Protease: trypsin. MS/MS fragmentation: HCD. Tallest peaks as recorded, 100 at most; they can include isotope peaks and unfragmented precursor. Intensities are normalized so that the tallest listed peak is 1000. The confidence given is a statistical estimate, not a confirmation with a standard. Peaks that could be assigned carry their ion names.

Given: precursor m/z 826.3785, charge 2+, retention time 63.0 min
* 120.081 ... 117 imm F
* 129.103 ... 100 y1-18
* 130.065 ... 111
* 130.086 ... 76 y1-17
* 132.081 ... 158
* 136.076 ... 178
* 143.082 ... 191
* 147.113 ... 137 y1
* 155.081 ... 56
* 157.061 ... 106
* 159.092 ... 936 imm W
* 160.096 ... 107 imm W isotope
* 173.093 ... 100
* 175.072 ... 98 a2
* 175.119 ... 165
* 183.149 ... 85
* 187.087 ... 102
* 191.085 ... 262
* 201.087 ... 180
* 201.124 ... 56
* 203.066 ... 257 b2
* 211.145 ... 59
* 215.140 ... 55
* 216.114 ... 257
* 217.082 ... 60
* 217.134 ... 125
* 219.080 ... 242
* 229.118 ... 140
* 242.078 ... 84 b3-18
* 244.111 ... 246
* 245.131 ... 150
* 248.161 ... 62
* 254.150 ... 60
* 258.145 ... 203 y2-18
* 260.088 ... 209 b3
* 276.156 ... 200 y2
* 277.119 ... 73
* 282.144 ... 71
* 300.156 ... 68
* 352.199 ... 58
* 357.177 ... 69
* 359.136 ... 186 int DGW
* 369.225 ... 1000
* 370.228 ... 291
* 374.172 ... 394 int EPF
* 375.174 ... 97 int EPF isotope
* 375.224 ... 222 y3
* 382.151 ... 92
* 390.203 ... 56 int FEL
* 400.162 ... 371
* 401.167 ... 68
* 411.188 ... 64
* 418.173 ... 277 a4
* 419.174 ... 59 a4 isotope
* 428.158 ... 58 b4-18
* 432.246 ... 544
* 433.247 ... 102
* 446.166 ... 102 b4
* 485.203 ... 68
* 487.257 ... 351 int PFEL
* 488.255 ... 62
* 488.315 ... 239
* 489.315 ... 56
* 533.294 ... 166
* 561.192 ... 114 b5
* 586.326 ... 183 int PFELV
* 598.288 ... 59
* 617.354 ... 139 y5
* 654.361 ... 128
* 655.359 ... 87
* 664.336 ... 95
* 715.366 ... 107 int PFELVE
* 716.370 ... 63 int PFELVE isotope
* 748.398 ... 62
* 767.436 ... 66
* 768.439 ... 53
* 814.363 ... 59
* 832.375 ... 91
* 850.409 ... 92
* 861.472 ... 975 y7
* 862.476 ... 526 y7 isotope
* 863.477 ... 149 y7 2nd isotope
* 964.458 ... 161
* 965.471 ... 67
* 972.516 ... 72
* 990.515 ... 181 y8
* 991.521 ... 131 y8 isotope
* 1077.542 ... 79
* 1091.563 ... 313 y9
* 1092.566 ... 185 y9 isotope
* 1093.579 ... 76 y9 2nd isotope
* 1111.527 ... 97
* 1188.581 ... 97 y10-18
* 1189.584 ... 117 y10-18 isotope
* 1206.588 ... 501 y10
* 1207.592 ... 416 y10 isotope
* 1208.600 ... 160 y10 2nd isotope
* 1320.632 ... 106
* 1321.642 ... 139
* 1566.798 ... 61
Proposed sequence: SDGWDTEPFELVEK (99%)
Mods: none
Elemental formula: C74H106N16O27
Monoisotopic mass: 1650.7413 Da
Mass error: +0.7 ppm
Backbone bonds with an ion: 10 of 13
Stretches of unproven order: S1-D2, P8-F9, E10-L11